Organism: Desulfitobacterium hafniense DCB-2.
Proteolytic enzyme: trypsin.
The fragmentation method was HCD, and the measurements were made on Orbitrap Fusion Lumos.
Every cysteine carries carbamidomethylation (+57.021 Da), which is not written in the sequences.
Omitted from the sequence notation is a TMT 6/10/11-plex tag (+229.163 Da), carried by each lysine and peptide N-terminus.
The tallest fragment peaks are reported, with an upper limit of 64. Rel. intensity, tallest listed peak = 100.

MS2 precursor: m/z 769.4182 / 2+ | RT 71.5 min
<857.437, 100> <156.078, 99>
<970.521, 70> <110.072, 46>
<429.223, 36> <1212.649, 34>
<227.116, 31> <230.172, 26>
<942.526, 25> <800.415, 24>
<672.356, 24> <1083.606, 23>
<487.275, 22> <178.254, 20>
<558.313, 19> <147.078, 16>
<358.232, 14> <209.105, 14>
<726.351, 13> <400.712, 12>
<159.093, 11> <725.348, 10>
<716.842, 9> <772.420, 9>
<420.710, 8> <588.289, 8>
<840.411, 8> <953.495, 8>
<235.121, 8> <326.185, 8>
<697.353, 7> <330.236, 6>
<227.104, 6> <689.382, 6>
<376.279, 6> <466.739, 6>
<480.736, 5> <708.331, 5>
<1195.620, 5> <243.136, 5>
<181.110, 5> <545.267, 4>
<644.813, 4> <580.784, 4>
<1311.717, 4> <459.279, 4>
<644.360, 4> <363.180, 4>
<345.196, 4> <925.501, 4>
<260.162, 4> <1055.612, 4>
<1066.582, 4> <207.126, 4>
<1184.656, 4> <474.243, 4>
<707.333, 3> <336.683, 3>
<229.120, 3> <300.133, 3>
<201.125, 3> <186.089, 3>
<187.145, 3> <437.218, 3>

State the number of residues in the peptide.
12 amino acid residues.

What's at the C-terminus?
H (histidine).

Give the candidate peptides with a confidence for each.
QEANQGLIEVAH
ID confidence: firm, 99%
Alternatives: -

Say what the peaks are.
110.072 immonium H | 156.078 y1 | 186.089 internal AN | 201.125 internal EV-CO | 209.105 y2-H2O | 227.116 y2 | 229.120 internal EV | 230.172 cleaved tag | 243.136 internal IE | 300.133 internal NQG | 326.185 y3 | 330.236 a1 | 358.232 b1 | 437.218 y4-H2O | 459.279 a2 | 487.275 b2 | 558.313 b3 | 644.360 a4 | 672.356 b4 | 772.420 a5 | 800.415 b5 | 840.411 b6-NH3 | 857.437 b6 | 942.526 a7 | 953.495 b7-NH3 | 970.521 b7 | 1055.612 a8 | 1066.582 b8-NH3 | 1083.606 b8 | 1184.656 a9 | 1195.620 b9-NH3 | 1212.649 b9 | 1311.717 b10

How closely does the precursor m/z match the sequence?
Expected m/z 769.4122; deviation +7.8 ppm.